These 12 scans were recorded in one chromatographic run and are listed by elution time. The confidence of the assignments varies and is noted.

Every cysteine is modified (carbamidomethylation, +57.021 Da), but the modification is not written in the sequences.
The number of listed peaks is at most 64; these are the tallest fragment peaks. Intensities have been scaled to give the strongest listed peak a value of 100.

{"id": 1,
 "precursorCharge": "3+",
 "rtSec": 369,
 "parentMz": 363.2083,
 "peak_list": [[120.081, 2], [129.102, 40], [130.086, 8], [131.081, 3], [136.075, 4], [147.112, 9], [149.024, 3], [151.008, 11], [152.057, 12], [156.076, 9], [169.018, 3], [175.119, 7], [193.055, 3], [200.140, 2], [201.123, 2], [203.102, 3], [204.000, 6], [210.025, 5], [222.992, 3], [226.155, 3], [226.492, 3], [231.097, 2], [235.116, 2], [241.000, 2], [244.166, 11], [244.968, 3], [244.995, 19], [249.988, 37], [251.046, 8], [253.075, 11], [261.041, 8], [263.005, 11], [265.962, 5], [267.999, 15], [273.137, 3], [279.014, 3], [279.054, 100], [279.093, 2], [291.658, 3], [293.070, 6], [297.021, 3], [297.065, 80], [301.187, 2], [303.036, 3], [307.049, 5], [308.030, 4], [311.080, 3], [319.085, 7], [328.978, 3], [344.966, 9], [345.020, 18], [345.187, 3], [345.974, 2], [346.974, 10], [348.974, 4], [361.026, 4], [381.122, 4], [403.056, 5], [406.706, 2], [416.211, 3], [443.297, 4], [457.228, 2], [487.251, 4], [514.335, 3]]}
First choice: no reliable match

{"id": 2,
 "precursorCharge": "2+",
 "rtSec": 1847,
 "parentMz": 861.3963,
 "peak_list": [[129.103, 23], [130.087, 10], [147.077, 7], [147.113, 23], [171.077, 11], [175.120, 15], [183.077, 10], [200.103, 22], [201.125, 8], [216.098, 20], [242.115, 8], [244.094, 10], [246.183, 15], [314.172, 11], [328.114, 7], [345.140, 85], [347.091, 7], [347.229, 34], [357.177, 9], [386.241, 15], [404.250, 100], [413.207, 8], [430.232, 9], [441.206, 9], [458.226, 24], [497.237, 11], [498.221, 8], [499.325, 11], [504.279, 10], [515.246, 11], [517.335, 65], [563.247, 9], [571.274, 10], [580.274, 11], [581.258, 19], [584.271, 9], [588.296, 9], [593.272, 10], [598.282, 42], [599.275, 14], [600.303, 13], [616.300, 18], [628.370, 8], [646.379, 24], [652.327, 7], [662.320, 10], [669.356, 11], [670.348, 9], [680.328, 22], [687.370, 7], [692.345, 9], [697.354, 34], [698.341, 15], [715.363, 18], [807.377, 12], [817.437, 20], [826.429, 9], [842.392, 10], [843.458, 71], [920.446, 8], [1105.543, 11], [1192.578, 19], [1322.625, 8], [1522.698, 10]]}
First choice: AQNSESGQLDVDTETK, fairly confident, 90%
Calculated monoisotopic mass: 1720.7752 Da; Error: +1.7 ppm; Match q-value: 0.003; Cleavage: one end was not made by the enzyme
Matched peaks: 147.113 y1 +K; 593.272 y5; 692.345 y6 +V; 807.377 y7 +D; 920.446 y8 +L; 1105.543 y10 +GQ; 1192.578 y11 +S; 1522.698 y14 +NSE; 200.103 b2 +AQ; 129.103 y1-H2O; 130.087 y1-NH3; 183.077 b2-NH3

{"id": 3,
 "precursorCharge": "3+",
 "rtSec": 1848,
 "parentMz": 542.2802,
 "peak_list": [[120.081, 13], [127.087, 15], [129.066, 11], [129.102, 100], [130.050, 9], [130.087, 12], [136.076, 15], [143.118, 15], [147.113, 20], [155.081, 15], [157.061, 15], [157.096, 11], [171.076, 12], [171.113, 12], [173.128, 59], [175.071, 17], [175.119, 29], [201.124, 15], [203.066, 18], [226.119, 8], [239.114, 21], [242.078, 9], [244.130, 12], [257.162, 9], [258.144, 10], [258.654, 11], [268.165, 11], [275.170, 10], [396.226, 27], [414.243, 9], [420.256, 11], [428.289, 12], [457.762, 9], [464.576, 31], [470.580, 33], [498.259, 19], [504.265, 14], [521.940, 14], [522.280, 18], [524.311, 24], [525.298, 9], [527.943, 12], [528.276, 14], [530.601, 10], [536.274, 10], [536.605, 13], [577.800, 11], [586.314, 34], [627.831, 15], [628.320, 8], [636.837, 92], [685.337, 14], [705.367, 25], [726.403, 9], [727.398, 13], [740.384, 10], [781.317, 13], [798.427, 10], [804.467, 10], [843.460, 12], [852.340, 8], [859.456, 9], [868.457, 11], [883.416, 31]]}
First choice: [+43.0058]-ATHTQEVLGEQGRR, leaning, 75%
Matched peaks: 175.119 y1 +R; 258.654 y4++ +QGR; 457.762 y8++; 522.280 y9++ +E; 586.314 y10++ +Q; 636.837 y11++ +T; 705.367 y12++ +H; 470.580 y12+++; 504.265 y13+++ +T; 628.320 y5-NH3; 685.337 y6-NH3; 798.427 y7-NH3; 577.800 y10-NH3++; 627.831 y11-H2O++; 536.274 p-H2O+++; 536.605 p-NH3+++

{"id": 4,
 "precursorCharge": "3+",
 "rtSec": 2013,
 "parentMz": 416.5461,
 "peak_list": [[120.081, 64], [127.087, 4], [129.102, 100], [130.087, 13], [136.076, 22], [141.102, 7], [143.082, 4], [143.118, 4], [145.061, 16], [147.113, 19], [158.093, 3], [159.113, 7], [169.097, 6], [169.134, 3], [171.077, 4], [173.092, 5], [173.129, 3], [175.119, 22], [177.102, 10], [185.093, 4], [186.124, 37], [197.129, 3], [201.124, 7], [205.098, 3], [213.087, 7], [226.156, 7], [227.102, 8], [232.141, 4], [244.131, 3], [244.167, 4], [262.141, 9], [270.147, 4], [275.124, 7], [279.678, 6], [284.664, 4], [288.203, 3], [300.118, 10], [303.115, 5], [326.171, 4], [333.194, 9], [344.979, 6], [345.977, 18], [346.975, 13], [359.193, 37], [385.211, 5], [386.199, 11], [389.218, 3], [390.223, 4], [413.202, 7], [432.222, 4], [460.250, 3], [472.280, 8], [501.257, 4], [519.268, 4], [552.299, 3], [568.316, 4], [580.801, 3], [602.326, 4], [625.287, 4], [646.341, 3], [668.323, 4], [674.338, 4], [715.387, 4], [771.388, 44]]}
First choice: SGFGKPSDLPDK, confident, 99%
Calculated monoisotopic mass: 1246.6194 Da; Error: -2.3 ppm; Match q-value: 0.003; Cleavage: one end was not made by the enzyme
Matched peaks: 147.113 y1 +K; 262.141 y2 +D; 359.193 y3 +P; 472.280 y4 +L; 674.338 y6 +SD; 771.388 y7 +P; 386.199 y7++; 552.299 y10++ +FGK; 580.801 y11++ +G; 145.061 b2 +SG; 129.102 y1-H2O; 130.087 y1-NH3; 244.131 y2-H2O; 300.118 int(PSD); 326.171 int(DLP); 333.194 int(FGK); 413.202 int(PSDL); 625.287 int(PSDLPD); 120.081 imm(F)

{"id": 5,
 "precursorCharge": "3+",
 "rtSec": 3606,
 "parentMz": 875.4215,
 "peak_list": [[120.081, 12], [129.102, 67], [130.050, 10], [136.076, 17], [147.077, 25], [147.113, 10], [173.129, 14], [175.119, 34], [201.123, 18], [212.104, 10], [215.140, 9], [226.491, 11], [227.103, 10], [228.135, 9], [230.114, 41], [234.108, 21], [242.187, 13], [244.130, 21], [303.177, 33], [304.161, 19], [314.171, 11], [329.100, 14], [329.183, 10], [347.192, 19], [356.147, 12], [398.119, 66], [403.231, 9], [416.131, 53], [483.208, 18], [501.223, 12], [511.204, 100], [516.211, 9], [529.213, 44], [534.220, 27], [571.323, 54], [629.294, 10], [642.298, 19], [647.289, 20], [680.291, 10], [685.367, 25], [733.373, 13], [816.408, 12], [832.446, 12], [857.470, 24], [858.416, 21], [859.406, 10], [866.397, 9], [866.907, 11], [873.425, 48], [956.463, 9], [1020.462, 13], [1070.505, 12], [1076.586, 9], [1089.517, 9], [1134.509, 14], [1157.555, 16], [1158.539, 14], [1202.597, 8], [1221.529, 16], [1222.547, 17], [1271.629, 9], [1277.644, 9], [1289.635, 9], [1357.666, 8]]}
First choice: LKPEEYQGGSISISNM[+15.9949]GMNPAVER at M+1, confident, 99%
Calculated monoisotopic mass: 2622.2418 Da; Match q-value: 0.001
Matched peaks: 175.119 y1 +R; 304.161 y2 +E; 403.231 y3 +V; 571.323 y5 +PA; 685.367 y6 +N; 816.408 y7 +M; 873.425 y8 +G; 1020.462 y9 +M[+15.9949]; 1134.509 y10 +N; 1221.529 y11 +S; 242.187 b2 +LK; 1089.517 b10; 1202.597 b11 +I; 1289.635 b12 +S; 956.463 y9-CH4SO; 1070.505 y10-CH4SO; 859.406 y17-H2O++; 1271.629 b12-H2O; 866.907 b16-H2O++; 356.147 int(PEE); 136.076 imm(Y)

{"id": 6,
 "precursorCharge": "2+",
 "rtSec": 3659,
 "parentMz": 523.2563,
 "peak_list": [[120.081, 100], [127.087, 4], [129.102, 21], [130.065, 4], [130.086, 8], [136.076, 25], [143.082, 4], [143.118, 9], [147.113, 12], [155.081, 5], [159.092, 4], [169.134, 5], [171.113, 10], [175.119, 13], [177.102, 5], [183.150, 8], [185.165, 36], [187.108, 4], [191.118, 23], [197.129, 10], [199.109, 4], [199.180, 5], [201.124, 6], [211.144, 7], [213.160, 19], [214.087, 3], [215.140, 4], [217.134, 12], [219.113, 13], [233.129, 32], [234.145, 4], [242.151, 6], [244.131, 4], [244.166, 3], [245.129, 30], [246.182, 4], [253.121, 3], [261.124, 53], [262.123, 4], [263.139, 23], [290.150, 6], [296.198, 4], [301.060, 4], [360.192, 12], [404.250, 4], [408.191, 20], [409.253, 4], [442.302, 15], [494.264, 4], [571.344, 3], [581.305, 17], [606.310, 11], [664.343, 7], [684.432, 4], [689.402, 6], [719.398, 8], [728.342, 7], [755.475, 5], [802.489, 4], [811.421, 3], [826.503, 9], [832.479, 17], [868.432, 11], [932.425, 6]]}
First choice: LGFM[+15.9949]SAFTR, leaning, 75%
Matched peaks: 175.119 y1 +R; 581.305 y5; 728.342 y6 +M[+15.9949]; 932.425 y8 +GF; 171.113 b2 +LG; 664.343 y6-CH4SO; 868.432 y8-CH4SO; 143.118 a2; 120.081 imm(F)

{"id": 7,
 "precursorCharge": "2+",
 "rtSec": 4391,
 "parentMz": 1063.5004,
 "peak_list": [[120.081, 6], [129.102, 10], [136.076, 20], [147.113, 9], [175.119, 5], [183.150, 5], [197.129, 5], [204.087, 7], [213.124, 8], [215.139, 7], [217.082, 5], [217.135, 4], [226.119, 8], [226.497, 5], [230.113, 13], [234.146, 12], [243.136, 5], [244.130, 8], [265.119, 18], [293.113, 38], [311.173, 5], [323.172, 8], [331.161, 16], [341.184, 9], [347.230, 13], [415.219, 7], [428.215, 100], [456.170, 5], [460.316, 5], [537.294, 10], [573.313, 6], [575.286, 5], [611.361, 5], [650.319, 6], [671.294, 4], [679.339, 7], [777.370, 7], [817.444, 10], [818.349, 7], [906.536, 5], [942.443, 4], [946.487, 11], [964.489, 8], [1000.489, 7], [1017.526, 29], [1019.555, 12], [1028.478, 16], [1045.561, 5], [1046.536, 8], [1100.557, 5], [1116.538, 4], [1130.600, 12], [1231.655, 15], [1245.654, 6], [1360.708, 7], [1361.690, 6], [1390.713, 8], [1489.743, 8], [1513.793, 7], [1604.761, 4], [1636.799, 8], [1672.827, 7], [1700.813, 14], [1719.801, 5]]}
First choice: YELDDEETIAENNEILSK at M+1, confident, 99%
Calculated monoisotopic mass: 2123.9746 Da; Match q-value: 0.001
Matched peaks: 147.113 y1 +K; 234.146 y2 +S; 347.230 y3 +L; 460.316 y4 +I; 817.444 y7 +NNE; 946.487 y8 +E; 1017.526 y9 +A; 1130.600 y10 +I; 1231.655 y11 +T; 1360.708 y12 +E; 1489.743 y13 +E; 1604.761 y14 +D; 1719.801 y15 +D; 293.113 b2 +YE; 129.102 y1-H2O; 1000.489 y9-NH3; 265.119 a2; 415.219 int(ETIA); 428.215 int(IAEN); 136.076 imm(Y)

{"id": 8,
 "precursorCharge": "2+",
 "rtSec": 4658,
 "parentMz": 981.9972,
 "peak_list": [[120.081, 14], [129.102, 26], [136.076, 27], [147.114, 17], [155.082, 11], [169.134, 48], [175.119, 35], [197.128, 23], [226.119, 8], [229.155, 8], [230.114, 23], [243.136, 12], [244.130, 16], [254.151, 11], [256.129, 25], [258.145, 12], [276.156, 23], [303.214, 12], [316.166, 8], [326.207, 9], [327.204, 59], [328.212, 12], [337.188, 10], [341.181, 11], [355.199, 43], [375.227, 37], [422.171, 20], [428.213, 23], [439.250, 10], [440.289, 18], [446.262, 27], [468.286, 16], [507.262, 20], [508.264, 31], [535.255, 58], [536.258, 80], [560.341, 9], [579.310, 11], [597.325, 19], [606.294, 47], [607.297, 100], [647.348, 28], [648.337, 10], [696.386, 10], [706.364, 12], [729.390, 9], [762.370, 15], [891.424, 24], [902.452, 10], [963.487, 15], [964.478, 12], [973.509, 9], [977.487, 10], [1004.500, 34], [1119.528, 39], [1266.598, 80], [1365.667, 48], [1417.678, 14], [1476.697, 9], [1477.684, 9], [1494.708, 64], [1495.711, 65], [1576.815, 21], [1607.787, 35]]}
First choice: TGPVIEVFDIEDSQEKR at M+1, confident, 99%
Calculated monoisotopic mass: 1960.9742 Da; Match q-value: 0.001
Matched peaks: 175.119 y1 +R; 303.214 y2 +K; 647.348 y5 +SQE; 762.370 y6 +D; 891.424 y7 +E; 1004.500 y8 +I; 1119.528 y9 +D; 1266.598 y10 +F; 1365.667 y11 +V; 1494.708 y12 +E; 1607.787 y13 +I; 902.452 y15++ +PV; 256.129 b3 +TGP; 355.199 b4 +V; 468.286 b5 +I; 597.325 b6 +E; 696.386 b7 +V; 1476.697 y12-H2O; 1477.684 y12-NH3; 337.188 b4-H2O; 579.310 b6-H2O; 327.204 a4; 440.289 a5; 254.151 int(GPV); 120.081 imm(F); 1495.711 y12 iso1

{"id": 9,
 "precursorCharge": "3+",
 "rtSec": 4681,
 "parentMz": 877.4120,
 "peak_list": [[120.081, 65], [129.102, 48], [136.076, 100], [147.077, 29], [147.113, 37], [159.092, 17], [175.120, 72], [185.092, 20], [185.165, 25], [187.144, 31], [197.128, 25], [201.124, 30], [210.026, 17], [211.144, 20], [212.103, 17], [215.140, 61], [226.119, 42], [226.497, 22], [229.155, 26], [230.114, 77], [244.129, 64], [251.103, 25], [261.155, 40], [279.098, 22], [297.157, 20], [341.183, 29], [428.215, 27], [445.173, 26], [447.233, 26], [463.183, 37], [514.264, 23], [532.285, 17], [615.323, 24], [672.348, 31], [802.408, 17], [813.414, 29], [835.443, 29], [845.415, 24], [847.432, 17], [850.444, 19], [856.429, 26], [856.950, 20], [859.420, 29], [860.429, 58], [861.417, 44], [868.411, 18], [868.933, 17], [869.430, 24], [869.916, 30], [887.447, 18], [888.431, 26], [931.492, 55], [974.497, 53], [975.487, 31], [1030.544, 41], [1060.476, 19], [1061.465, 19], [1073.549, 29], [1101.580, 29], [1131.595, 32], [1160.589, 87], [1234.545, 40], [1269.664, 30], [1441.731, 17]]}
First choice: LTYATLEQINTM[+15.9949]SSGDSEGPAWNK at M+1, fairly confident, 90%
Calculated monoisotopic mass: 2628.2014 Da; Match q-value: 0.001
Matched peaks: 147.113 y1 +K; 261.155 y2 +N; 447.233 y3 +W; 615.323 y5 +PA; 672.348 y6 +G; 888.431 y8 +SE; 1060.476 y10 +GD; 1234.545 y12 +SS; 215.140 b2 +LT; 129.102 y1-H2O; 244.129 y2-NH3; 197.128 b2-H2O; 532.285 b5-H2O; 187.144 a2; 226.119 int(GPA); 136.076 imm(Y); 159.092 imm(W)

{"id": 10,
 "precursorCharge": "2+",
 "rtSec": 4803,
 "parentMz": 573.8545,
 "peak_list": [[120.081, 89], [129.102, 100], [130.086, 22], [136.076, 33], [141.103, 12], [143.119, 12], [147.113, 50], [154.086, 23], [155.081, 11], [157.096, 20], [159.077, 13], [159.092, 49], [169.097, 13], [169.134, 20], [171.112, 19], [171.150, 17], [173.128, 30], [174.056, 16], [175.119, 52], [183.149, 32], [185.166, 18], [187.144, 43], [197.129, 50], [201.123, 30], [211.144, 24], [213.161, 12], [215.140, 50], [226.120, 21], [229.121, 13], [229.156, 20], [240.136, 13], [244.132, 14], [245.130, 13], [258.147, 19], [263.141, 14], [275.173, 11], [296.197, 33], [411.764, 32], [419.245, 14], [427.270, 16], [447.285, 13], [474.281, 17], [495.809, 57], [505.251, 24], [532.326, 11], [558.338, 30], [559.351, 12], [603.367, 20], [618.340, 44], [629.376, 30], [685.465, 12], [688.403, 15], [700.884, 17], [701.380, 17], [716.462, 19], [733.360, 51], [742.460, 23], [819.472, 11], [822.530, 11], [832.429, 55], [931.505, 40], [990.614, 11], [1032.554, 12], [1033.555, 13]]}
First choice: [+43.0058]-IPAHLLAIQK, fairly confident, 90%
Calculated monoisotopic mass: 1145.6921 Da; Error: +2.1 ppm; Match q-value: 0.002
Matched peaks: 147.113 y1 +K; 275.173 y2 +Q; 685.465 y6; 822.530 y7 +H; 411.764 y7++; 447.285 y8++ +A; 990.614 y9 +P; 495.809 y9++; 157.096 b1 +[+43.0058]-I; 688.403 b6; 130.086 y1-NH3; 258.147 y2-NH3; 129.102 a1; 532.326 int(PAHLL); 603.367 int(PAHLLA)

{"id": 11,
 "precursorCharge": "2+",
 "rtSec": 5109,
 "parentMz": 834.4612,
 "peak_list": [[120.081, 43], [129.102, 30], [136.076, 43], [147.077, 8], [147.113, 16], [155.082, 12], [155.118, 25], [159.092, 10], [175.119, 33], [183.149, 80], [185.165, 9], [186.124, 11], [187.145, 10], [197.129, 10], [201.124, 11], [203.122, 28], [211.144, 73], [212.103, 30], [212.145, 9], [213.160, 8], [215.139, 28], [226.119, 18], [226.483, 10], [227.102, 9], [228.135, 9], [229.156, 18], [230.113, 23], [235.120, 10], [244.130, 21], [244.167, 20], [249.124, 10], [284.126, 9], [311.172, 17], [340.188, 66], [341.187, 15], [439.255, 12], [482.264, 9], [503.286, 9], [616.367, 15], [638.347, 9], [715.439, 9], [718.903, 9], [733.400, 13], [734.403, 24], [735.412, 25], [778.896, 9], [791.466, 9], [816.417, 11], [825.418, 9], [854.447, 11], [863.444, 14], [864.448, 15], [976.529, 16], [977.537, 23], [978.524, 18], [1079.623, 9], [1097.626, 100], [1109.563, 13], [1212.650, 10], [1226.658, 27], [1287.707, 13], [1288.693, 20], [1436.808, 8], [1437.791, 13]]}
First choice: VMPLEPGDLVLTGTPK at M+1, confident, 99%
Calculated monoisotopic mass: 1665.9011 Da; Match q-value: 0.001
Matched peaks: 147.113 y1 +K; 244.167 y2 +P; 503.286 y5 +TGT; 616.367 y6 +L; 715.439 y7 +V; 1097.626 y11; 1226.658 y12 +E; 1436.808 y14 +PL; 718.903 y14++; 129.102 y1-H2O; 1079.623 y11-H2O; 203.122 a2

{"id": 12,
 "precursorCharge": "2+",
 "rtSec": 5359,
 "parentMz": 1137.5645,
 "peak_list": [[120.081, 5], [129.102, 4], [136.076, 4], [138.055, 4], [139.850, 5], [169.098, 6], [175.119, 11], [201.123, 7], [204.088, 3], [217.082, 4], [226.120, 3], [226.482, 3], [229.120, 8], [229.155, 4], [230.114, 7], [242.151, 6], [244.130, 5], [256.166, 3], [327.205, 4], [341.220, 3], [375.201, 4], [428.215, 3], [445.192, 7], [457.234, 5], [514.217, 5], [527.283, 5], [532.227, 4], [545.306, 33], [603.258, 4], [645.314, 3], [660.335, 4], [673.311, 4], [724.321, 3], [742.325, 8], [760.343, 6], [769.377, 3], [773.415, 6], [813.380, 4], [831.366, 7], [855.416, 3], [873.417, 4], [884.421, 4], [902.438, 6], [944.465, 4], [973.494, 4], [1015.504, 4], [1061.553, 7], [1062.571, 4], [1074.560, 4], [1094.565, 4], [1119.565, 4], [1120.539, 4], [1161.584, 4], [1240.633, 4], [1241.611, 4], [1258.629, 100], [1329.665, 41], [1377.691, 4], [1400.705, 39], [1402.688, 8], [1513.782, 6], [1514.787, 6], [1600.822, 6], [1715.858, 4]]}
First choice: LDLDSESLAAPSTAEIDGLAER at M+1, confident, 99%
Calculated monoisotopic mass: 2272.1071 Da; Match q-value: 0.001
Matched peaks: 175.119 y1 +R; 375.201 y3 +AE; 545.306 y5 +GL; 660.335 y6 +D; 773.415 y7 +I; 973.494 y9 +AE; 1074.560 y10 +T; 1161.584 y11 +S; 1258.629 y12 +P; 1329.665 y13 +A; 1400.705 y14 +A; 1513.782 y15 +L; 1600.822 y16 +S; 229.120 b2 +LD; 457.234 b4 +LD; 673.311 b6 +SE; 760.343 b7 +S; 873.417 b8 +L; 944.465 b9 +A; 1015.504 b10 +A; 1240.633 y12-H2O; 1241.611 y12-NH3; 742.325 b7-H2O; 855.416 b8-H2O; 201.123 a2; 645.314 a6; 169.098 int(AP); 217.082 int(SE); 242.151 int(GLA); 256.166 int(LAA); 445.192 int(LDSE); 1514.787 y15 iso1

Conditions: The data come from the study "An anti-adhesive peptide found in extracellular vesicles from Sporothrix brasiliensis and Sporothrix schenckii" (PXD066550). Sample origin: Sporothrix sp. Protease used: trypsin. Spectra from Orbitrap Exploris 480, fragmentation method HCD.